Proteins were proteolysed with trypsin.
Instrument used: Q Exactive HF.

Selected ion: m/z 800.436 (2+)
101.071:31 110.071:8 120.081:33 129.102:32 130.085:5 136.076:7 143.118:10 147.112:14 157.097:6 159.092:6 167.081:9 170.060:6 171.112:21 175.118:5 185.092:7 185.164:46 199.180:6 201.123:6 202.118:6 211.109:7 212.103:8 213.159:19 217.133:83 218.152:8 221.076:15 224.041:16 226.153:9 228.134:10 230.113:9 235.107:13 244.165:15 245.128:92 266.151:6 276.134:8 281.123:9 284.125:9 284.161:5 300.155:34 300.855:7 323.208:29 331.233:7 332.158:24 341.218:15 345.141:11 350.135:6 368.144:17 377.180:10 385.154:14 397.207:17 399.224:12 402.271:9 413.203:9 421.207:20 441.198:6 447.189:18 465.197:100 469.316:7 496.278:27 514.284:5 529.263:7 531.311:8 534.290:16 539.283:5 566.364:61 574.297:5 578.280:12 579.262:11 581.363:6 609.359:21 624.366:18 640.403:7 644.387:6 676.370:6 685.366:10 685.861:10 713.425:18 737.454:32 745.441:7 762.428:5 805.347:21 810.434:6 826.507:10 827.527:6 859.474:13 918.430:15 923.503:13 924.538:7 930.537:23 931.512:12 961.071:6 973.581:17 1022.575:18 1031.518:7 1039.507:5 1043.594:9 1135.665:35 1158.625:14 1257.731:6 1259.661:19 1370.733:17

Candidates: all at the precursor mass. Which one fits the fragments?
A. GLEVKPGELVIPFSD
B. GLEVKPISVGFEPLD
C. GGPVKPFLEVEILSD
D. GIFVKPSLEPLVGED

Best fit: A
Totals of matched b and y ions: 11 for A, 5 for B, 2 for C and 1 for D.

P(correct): 99%
Ion assignments: 221.076 [y2 +SD]; 368.144 [y3 +F]; 465.197 [y4 +P]; 578.280 [y5 +I]; 171.112 [b2 +GL]; 300.155 [b3 +E]; 399.224 [b4 +V]; 624.366 [b6 +KP]; 810.434 [b8 +GE]; 1022.575 [b10 +LV]; 1135.665 [b11 +I]; 350.135 [y3-H2O]; 447.189 [y4-H2O]; 397.207 [b8-NH3 2+]; 143.118 [a2]; 284.125 [int PGE]; 332.158 [int PFS]; 496.278 [int PGELV]; 609.359 [int PGELVI]; 120.081 [immonium F]